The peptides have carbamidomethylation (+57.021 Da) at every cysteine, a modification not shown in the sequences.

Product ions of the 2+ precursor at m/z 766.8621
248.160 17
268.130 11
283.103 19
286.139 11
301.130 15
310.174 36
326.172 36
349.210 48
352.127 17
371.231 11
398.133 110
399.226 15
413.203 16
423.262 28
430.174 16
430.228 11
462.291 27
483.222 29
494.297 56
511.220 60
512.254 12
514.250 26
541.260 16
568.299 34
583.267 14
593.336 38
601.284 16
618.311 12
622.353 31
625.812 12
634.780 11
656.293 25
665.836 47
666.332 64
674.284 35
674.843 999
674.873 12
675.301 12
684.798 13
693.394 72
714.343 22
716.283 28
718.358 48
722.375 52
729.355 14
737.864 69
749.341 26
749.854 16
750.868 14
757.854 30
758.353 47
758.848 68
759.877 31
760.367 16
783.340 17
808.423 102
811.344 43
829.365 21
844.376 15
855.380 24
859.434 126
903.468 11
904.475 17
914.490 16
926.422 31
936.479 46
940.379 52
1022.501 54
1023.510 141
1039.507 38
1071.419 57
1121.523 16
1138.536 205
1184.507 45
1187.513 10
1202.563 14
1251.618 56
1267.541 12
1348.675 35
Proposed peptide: (pyro)-EGNDLYHEMITTK (75%)
Precursor neutral mass: 1531.710 Da
Assignments: 248.160 -> y2, 283.103 -> b3, 349.210 -> y3, 398.133 -> b4, 430.174 -> internal-YHE, 430.228 -> y7 2+, 462.291 -> y4, 483.222 -> a5, 511.220 -> b5, 568.299 -> y9 2+, 593.336 -> y5, 625.812 -> y10 2+, 674.284 -> b6, 684.798 -> b12-H2O 2+, 722.375 -> y6, 757.854 -> precursor-H2O 2+, 758.353 -> precursor-NH3 2+, 758.848 -> precursor-NH3 2+ isotope, 783.340 -> a7, 811.344 -> b7, 859.434 -> y7, 940.379 -> b8, 1022.501 -> y8, 1071.419 -> b9, 1184.507 -> b10, 1267.541 -> b11-H2O

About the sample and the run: Species of origin: Adineta vaga. The digesting enzyme was trypsin. Spectrometer: timsTOF Pro.